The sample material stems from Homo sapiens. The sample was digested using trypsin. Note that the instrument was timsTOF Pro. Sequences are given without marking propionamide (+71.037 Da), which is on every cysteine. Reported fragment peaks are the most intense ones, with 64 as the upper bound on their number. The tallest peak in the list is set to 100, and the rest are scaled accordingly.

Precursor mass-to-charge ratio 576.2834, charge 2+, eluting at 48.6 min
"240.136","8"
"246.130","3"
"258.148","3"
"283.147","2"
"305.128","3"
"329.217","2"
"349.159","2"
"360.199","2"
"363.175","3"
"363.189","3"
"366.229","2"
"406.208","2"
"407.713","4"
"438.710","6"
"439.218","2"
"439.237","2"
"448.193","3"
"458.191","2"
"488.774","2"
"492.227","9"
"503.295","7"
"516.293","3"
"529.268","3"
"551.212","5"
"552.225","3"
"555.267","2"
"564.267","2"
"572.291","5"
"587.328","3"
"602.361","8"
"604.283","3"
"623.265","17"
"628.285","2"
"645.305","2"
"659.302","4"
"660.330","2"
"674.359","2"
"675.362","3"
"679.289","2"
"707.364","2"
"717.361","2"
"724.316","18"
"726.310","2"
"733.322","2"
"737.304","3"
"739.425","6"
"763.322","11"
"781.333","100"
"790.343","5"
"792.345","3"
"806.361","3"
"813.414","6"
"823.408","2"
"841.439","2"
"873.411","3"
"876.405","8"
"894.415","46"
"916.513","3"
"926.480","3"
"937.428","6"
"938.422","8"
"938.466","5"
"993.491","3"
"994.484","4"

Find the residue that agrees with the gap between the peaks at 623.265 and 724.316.
The gap equals 101.051 and corresponds to threonine (T), which has a residue mass of 101.048.

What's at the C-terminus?
Arginine, R.

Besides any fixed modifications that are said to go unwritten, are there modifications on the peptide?
None to report.

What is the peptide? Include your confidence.
ASVLGTMEMGR
Certainty: high
Other contenders: nothing close

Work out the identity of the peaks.
y7 = 781.33, y8 = 894.42, y6 = 724.32, y5 = 623.27, y7-H2O = 763.32, y4 = 492.23, b3-H2O = 240.14, y8-H2O = 876.41, y8-H2O^2+ = 438.71, y9 = 993.49, b3 = 258.15, y3 = 363.18, b7 = 660.33

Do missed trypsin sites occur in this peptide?
None.